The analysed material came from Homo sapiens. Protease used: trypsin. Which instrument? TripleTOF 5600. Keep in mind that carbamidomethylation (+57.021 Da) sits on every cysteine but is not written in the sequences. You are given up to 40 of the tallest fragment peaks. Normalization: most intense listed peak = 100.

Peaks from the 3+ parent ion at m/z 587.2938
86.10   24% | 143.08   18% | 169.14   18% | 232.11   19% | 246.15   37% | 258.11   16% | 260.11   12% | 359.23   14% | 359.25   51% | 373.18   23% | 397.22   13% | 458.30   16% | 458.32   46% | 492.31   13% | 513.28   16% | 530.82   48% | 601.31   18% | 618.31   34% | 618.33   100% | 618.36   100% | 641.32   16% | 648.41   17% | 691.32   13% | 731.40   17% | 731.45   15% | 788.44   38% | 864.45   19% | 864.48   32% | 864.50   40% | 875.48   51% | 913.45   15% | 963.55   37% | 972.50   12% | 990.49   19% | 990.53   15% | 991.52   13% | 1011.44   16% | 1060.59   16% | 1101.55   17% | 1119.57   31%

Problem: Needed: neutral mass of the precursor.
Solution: Mass (neutral) 1758.860 Da, computed as (m/z − 1.00728) × 3.

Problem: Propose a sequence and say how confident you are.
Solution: AAAGELQEDSGLCVLAR
How sure: 99%

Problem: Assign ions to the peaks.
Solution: [(618.33, "y5"), (875.48, "y8"), (458.32, "y4"), (788.44, "y7"), (246.15, "y2"), (86.10, "immonium L/I"), (990.49, "y9"), (143.08, "b2"), (601.31, "y5-17"), (1101.55, "y10-18"), (1011.44, "b11-18"), (641.32, "b7"), (972.50, "y9-18")]

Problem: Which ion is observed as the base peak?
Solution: The annotation at m/z 618.33 is y5, which stands for the last 5 residues (CVLAR), charge 1+.